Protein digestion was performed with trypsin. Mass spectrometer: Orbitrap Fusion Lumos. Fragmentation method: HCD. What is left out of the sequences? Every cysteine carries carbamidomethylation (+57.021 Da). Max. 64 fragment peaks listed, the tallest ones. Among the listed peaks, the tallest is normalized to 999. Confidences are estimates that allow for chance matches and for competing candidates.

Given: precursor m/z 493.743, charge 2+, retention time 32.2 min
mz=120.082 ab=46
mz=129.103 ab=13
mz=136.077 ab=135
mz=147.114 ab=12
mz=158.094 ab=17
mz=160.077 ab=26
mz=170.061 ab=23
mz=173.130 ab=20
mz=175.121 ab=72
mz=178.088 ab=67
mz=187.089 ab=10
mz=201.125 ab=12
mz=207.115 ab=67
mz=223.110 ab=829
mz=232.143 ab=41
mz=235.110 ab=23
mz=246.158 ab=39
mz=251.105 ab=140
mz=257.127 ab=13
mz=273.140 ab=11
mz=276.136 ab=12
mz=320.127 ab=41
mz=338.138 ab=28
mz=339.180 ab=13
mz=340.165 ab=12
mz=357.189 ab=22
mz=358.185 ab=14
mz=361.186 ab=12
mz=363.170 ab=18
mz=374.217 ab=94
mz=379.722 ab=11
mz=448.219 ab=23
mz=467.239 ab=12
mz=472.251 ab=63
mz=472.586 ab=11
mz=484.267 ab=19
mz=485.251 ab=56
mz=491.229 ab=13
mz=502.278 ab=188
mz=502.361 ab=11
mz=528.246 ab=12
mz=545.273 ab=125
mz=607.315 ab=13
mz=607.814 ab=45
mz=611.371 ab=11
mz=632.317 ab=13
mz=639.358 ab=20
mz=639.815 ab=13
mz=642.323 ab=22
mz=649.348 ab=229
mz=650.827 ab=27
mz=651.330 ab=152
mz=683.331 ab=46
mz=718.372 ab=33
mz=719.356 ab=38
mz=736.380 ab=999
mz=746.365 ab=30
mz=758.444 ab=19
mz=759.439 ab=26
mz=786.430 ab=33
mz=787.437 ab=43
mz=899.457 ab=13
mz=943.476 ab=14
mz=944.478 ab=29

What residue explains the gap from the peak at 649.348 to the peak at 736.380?
With a residue mass of 87.032, serine (S) matches the gap of 87.032.

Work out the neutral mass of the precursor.
Taking the proton mass 1.00728 off the m/z and then multiplying by 2 gives 985.471 Da.

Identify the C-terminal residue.
R, that is, arginine.

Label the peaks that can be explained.
736.38 = y6, 223.11 = a2, 649.35 = y5, 502.28 = y4, 251.11 = b2, 136.08 = immonium Y, 374.22 = y3, 175.12 = y1, 207.12 = internal SF-CO, 485.25 = y4-NH3, 120.08 = immonium F, 320.13 = b3-H2O, 246.16 = y2, 719.36 = y6-NH3, 718.37 = y6-H2O, 338.14 = b3, 235.11 = internal SF, 357.19 = y3-NH3, 484.27 = y4-H2O, 363.17 = internal SFQ, 158.09 = y1-NH3, 632.32 = y5-NH3, 491.23 = internal SFQQ, 257.13 = internal QQ, 276.14 = internal FQ

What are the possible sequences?
SYSFQQAR
Estimated confidence: near certain
Runners-up: none
Probably mixed in: LSNRPAFM[Oxidation]PSEGR, 3+, precursor 493.25. Ions: 201.13 = b2, 232.14 = y2, 361.19 = y3, 448.22 = y4, 545.27 = y5, 786.43 = b7